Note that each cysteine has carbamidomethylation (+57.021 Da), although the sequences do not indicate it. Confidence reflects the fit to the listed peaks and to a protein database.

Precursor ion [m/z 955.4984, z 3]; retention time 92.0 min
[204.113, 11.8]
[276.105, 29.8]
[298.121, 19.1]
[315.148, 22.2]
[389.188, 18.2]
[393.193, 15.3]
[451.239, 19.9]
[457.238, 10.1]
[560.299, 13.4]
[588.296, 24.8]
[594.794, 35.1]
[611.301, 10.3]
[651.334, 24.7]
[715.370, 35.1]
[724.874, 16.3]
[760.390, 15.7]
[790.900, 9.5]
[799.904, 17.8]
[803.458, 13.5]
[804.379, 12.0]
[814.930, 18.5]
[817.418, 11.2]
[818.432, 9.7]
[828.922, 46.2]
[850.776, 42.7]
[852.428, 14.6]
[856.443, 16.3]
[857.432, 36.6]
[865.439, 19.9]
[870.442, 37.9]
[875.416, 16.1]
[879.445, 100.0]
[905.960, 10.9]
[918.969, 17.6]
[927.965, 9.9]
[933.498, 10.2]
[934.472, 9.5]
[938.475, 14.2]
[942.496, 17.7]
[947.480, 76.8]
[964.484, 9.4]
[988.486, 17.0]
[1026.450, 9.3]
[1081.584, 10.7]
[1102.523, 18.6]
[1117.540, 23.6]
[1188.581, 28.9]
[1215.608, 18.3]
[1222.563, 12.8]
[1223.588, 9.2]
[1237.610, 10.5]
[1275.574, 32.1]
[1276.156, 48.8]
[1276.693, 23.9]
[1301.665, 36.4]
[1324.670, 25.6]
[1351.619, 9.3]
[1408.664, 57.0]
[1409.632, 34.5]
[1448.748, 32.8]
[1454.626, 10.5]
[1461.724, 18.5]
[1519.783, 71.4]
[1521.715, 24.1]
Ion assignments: {"715.370": "y7+", "852.428": "y8+ +H", "1102.523": "y10+ +SY", "1215.608": "y11+ +L", "850.776": "y24+++", "315.148": "b2+ +WQ", "298.121": "b2-NH3+"}
Top hit: WQPPLSHNGVLTGYVLSYHPLDEGGK (60%); else anything else (40%)

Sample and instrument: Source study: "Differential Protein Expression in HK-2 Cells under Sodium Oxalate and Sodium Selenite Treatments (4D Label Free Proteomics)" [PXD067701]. Sample organism: Homo sapiens. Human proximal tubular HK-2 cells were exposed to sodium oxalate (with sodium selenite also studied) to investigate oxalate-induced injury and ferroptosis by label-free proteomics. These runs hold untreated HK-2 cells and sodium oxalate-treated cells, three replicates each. Sample details: strain: HK-2; material: cells. Digested with trypsin. The instrument in this experiment was Q Exactive; ions were fragmented by HCD.